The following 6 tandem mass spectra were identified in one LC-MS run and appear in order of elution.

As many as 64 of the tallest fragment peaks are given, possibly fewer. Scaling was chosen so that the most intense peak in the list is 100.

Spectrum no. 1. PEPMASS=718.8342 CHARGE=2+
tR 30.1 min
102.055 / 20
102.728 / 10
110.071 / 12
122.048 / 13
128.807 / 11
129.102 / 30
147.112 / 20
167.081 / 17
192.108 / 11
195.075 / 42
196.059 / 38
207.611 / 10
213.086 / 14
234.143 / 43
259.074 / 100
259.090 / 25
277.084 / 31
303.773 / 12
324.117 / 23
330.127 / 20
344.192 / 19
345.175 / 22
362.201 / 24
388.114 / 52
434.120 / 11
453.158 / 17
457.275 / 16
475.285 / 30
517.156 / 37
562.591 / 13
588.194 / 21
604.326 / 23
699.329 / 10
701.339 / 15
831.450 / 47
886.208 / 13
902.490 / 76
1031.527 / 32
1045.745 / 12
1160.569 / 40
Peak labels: 147.11 is y(1) +K; 234.14 is y(2) +S; 362.20 is y(3) +Q; 475.29 is y(4) +L; 604.33 is y(5) +E; 831.45 is y(7) +LN; 902.49 is y(8) +A; 1031.53 is y(9) +E; 1160.57 is y(10) +E; 277.08 is b(2) +EM[Oxidation]; 129.10 is y(1)-H2O; 344.19 is y(3)-H2O; 345.18 is y(3)-NH3; 457.28 is y(4)-H2O; 701.34 is y(6)-NH3; 213.09 is b(2)-CH4SO; 259.07 is b(2)-H2O; 388.11 is b(3)-H2O; 517.16 is b(4)-H2O; 588.19 is b(5)-H2O; 102.06 is a(1); 259.09 is EE internal; 330.13 is EEA internal
Call: EM[Oxidation]EEALNELQSK (99%)

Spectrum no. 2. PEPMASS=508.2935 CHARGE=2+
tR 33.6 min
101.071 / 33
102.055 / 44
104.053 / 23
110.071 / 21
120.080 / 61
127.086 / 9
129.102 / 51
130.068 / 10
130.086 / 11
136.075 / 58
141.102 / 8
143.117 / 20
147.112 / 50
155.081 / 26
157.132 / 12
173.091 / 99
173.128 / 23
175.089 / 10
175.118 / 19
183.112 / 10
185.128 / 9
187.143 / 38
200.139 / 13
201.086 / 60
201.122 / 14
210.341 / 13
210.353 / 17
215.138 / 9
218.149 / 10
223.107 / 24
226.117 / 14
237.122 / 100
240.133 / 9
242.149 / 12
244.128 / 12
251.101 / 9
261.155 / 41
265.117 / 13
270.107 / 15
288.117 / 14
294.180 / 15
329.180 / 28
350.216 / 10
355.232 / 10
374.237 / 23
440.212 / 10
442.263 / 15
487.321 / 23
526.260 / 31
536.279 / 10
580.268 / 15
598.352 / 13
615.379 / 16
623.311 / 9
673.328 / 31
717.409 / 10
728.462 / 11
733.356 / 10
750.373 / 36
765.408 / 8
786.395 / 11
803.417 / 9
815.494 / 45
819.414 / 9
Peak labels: 147.11 is y(1) +K; 261.16 is y(2) +N; 374.24 is y(3) +L; 487.32 is y(4) +L; 615.38 is y(5) +Q; 728.46 is y(6) +L; 815.49 is y(7) +S; 201.09 is b(2) +AE; 288.12 is b(3) +S; 129.10 is y(1)-H2O; 130.09 is y(1)-NH3; 244.13 is y(2)-NH3; 598.35 is y(5)-NH3; 270.11 is b(3)-H2O; 173.09 is a(2); 329.18 is SLQ internal; 355.23 is LQL internal; 442.26 is SLQL internal; 101.07 is imm Q; 102.06 is imm E
Call: AESLQLLNK (99%)

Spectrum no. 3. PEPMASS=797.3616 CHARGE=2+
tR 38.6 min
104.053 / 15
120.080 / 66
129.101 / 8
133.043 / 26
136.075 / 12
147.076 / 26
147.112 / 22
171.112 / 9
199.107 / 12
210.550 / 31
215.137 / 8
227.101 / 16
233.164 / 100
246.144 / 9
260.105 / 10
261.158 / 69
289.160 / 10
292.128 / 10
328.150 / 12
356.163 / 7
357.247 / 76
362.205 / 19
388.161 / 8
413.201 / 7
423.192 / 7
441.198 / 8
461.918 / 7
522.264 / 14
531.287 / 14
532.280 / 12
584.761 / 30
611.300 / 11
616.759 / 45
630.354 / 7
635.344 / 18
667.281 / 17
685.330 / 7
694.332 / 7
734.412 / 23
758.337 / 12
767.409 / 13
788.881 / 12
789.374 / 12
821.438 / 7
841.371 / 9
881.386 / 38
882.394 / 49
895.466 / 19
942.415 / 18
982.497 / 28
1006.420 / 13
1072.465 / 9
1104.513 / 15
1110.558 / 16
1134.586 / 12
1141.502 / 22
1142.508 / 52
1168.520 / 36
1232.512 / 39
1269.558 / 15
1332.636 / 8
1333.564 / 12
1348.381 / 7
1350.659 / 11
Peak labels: 147.11 is y(1) +K; 758.34 is y(6); 1006.42 is y(8) +TM[Oxidation]; 1232.51 is y(10) +PE; 616.76 is y(10)²⁺; 1333.56 is y(11) +T; 667.28 is y(11)²⁺; 261.16 is b(2) +FI; 362.21 is b(3) +T; 129.10 is y(1)-H2O; 694.33 is y(6)-CH4SO; 841.37 is y(7)-CH4SO; 942.42 is y(8)-CH4SO; 1168.52 is y(10)-CH4SO; 584.76 is y(10)-CH4SO²⁺; 1269.56 is y(11)-CH4SO; 233.16 is a(2); 328.15 is TPE internal; 104.05 is imm M; 120.08 is imm F; 136.08 is imm Y
Call: FITPETM[Oxidation]SM[Oxidation]DYVK (90%)

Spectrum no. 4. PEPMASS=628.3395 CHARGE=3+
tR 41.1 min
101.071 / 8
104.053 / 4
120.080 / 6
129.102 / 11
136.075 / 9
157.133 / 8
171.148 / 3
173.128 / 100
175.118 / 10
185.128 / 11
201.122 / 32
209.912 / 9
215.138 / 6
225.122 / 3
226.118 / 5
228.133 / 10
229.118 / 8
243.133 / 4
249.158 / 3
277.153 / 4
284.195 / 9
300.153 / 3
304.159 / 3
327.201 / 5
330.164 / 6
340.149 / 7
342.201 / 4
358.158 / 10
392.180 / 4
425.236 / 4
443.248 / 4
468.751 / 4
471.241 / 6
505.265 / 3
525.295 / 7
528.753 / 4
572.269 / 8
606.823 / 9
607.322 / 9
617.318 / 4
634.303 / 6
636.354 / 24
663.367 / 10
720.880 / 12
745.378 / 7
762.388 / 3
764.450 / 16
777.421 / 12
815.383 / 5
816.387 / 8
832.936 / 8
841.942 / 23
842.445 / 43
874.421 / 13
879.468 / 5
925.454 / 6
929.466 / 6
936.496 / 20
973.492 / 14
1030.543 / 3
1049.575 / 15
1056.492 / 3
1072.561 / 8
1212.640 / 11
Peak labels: 175.12 is y(1) +R; 636.35 is y(5); 764.45 is y(6) +K; 879.47 is y(7) +D; 936.50 is y(8) +G; 468.75 is y(8)²⁺; 1049.58 is y(9) +L; 525.30 is y(9)²⁺; 1212.64 is y(10) +Y; 606.82 is y(10)²⁺; 663.37 is y(11)²⁺ +I; 720.88 is y(12)²⁺ +D; 777.42 is y(13)²⁺ +L; 841.94 is y(14)²⁺ +E; 201.12 is b(2) +TV; 330.16 is b(3) +E; 443.25 is b(4) +L; 832.94 is y(14)-H2O²⁺; 425.24 is b(4)-H2O; 173.13 is a(2); 215.14 is EL-CO internal; 225.12 is EL-H2O internal; 228.13 is VQ internal; 229.12 is VE internal; 243.13 is EL internal; 249.16 is IY-CO internal; 277.15 is IY internal; 340.15 is ELD-H2O internal; 342.20 is VEL internal; 358.16 is ELD internal; 392.18 is DIY internal; 471.24 is ELDI internal; 505.27 is LDIY internal; 101.07 is imm Q; 136.08 is imm Y; 607.32 is y(10)²⁺ 13C; 842.45 is y(14)²⁺ 13C
Call: TVELDIYLGDKPVQHR (99%)
Likely also present: AIVVEQLEAER, 2+, precursor 628.85. Ions: 185.13 is b(2); 284.20 is b(3); 304.16 is y(2); 617.32 is y(5); 745.38 is y(6); 874.42 is y(7); 973.49 is y(8); 1072.56 is y(9)

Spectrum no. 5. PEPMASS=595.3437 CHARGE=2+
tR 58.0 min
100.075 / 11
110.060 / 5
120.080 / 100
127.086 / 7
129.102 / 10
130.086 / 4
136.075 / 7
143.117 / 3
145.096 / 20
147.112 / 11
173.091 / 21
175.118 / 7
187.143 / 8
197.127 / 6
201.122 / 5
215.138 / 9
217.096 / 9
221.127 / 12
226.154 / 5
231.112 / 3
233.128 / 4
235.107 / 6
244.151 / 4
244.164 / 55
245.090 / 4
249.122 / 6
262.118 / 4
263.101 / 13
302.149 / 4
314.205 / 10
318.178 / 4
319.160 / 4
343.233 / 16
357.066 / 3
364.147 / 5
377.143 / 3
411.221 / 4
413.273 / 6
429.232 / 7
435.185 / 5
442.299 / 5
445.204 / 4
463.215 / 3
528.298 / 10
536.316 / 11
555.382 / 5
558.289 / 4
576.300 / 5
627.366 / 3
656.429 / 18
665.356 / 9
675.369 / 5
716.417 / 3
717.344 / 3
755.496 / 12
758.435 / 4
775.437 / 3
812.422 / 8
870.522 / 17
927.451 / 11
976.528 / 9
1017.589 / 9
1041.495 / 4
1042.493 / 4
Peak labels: 147.11 is y(1) +K; 244.16 is y(2) +P; 343.23 is y(3) +V; 442.30 is y(4) +V; 555.38 is y(5) +L; 656.43 is y(6) +T; 755.50 is y(7) +V; 870.52 is y(8) +D; 1017.59 is y(9) +F; 173.09 is b(2) +AT; 435.19 is b(4) +FD; 129.10 is y(1)-H2O; 130.09 is y(1)-NH3; 226.15 is y(2)-H2O; 302.15 is b(3)-H2O; 145.10 is a(2); 187.14 is TL-CO internal; 197.13 is VP internal; 201.12 is VT internal; 215.14 is TL internal; 221.13 is TF-CO internal; 231.11 is TF-H2O internal; 235.11 is FD-CO internal; 249.12 is TF internal; 263.10 is FD internal; 314.21 is VTL internal; 364.15 is TFD internal; 413.27 is VTLV internal; 429.23 is DVTL internal; 463.22 is TFDV internal; 120.08 is imm F
Call: ATFDVTLVVPK (99%)

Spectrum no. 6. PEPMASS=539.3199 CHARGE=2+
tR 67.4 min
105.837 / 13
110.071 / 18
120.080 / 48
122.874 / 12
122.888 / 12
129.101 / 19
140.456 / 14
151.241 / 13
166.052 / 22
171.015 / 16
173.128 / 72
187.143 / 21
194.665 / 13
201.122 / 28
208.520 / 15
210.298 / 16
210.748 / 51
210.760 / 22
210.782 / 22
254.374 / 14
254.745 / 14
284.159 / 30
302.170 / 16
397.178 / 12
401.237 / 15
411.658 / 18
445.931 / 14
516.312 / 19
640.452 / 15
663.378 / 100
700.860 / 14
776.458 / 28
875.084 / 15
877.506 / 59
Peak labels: 516.31 is y(4); 663.38 is y(5) +F; 776.46 is y(6) +I; 877.51 is y(7) +T; 201.12 is b(2) +SL; 302.17 is b(3) +T; 284.16 is b(3)-H2O; 173.13 is a(2); 120.08 is imm F
Call: SLTIFEVLR (99%)

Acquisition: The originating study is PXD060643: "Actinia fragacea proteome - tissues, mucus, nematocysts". Organism of origin: Actinia fragacea. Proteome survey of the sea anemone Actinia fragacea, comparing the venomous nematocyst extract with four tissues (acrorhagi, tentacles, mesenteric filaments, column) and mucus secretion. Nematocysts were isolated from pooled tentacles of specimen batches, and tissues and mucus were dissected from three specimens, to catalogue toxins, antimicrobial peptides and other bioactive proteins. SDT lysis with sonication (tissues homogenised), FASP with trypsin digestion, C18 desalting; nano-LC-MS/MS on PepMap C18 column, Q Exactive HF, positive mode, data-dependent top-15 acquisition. The sample: extract: SDT buffer protein extract, trypsin digest. The protein sample was treated with trypsin for digestion. Spectrometer: Q Exactive HF.